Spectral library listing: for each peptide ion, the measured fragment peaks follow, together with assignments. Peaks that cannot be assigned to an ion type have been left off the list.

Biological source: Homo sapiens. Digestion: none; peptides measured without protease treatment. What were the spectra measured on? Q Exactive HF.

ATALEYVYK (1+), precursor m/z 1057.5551
74.06,1397 = imm(T)
84.04,7545 = imm(E-H2O)
84.08,5552 = imm(K-NH3)
86.10,5797 = imm(L/I)
129.10,7469 = y1-H2O+
136.08,6434 = imm(Y)
147.11,5439 = y1+
173.09,4993 = b2+
244.13,7375 = b3+
286.18,1630 = TAL internal
292.17,1364 = y2-H2O+
310.18,9999 = y2+
314.17,7200 = ALE internal
329.22,4463 = a4+
357.21,4491 = b4+
392.18,2216 = EYV internal
406.20,2208 = LEY internal
409.24,4739 = y3+
415.22,2942 = TALE internal
458.26,2045 = a5+
468.24,4893 = b5-H2O+
477.23,1330 = ALEY internal
486.25,8172 = b5+
572.31,5320 = y4+
621.32,1205 = a6+
631.31,4071 = b6-H2O+
649.32,3405 = b6+
701.35,1710 = y5+
748.38,1218 = b7+
Confidence in the match: confident

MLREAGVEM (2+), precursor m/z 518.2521
72.08,5407 = imm(V)
84.05,2535 = imm(E-H2O)
86.10,1290 = imm(L/I)
102.06,5981 = imm(E)
104.05,5139 = imm(M)
112.09,178 = imm(R-NH3)
150.06,9999 = y1+
217.14,842 = a2+
245.13,271 = b2+
261.09,6172 = y2-H2O+
279.10,339 = y2+
384.21,528 = b3-NH3+
401.23,620 = b3+
414.21,279 = REAG internal
502.28,166 = a4+
530.28,547 = b4+
573.31,404 = a5+
584.29,176 = b5-NH3+
601.31,738 = b5+
630.34,531 = a6+
641.31,285 = b6-NH3+
658.34,5702 = b6+
729.41,7260 = a7+
757.40,4732 = b7+
791.37,219 = y7+
858.45,3020 = a8+
886.45,2784 = b8+
904.45,294 = y8+
Confidence in the match: confident

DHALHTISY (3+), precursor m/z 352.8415
74.06,1529 = imm(T)
86.10,8920 = imm(L/I)
88.04,263 = a1+
110.07,2386 = imm(H)
136.08,9999 = imm(Y)
182.08,2486 = y1+
183.11,283 = IS-H2O internal
187.14,704 = TI-CO internal
197.13,239 = TI-H2O internal
201.12,626 = IS internal
215.14,332 = TI internal
225.10,588 = a2+
235.08,332 = b2-H2O+
239.11,204 = HT internal
253.09,1842 = b2+
287.64,1568 = b5++
322.19,418 = HAL internal
324.13,1182 = b3+
329.16,1330 = b6-H2O++
338.16,1369 = b6++
423.24,283 = ALHT internal
429.22,268 = b8-H2O++
437.21,684 = b4+
546.28,254 = a5+
574.27,599 = b5+
657.31,377 = b6-H2O+
675.32,435 = b6+
Confidence in the match: confident

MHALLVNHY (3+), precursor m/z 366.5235
86.10,9999 = imm(L/I)
104.05,321 = imm(M)
110.07,4425 = imm(H)
136.08,1231 = imm(Y)
269.11,3628 = b2+
301.13,511 = y2-H2O+
319.14,2112 = y2+
322.19,230 = HAL internal
340.14,6289 = b3+
351.18,1058 = VNH internal
416.16,1156 = y3-NH3+
425.23,563 = a4+
433.18,1254 = y3+
453.23,1780 = b4+
515.23,457 = y4-NH3+
532.25,746 = y4+
566.31,459 = b5+
Confidence in the match: confident